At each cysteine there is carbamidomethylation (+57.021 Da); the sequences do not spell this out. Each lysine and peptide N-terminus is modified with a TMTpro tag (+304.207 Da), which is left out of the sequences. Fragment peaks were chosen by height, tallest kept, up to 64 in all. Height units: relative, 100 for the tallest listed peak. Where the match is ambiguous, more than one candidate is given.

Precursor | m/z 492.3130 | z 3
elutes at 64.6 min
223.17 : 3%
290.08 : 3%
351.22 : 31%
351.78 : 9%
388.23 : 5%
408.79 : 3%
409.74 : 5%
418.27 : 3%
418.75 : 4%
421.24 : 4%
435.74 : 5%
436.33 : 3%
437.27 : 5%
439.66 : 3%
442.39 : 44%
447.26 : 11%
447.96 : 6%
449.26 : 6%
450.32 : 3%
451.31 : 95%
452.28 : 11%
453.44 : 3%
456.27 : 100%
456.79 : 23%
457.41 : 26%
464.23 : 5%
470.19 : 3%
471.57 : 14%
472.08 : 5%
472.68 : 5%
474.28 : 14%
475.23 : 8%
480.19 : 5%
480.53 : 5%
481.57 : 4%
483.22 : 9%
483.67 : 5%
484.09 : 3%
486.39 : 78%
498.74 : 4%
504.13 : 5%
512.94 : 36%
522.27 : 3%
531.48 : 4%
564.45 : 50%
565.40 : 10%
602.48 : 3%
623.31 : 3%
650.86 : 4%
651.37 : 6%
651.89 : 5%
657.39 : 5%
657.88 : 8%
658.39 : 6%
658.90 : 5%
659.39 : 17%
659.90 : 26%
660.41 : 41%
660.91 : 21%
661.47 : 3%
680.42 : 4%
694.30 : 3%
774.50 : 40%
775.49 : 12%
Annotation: y3(2+) (351.22), y4(2+) (408.79), b1 (418.27), y5(2+) (437.27), b6-H2O(2+) (447.26), y1 (451.31), y1 M+1 (452.28), b6(2+) (456.27), p-H2O(3+) (486.39), b7(2+) (512.94), b2 (531.48), y2 (564.45), y2 M+1 (565.40), b3 (602.48), b4 (659.39), b5 (774.50), b5 M+1 (775.49)
Sequence: ILAGDHLK
Chance of being right: 0.99
Chemical formula: C55[13C]14H117N13[15N]4O17
Theoretical neutral mass: 1473.9164 Da
Matched intensity: 57%
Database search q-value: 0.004
Observed mass: 1473.917 Da

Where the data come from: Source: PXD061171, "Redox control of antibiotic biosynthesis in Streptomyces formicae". The sample is from Streptomyces formicae. Experimental condition: material: whole-cell biomass; medium: SFM agar; time: 5 days growth. Protein cleavage by trypsin. Fragmentation was carried out by CID, with Orbitrap Eclipse as the instrument. Fragments were measured at unit resolution, so match them within 0.5 m/z.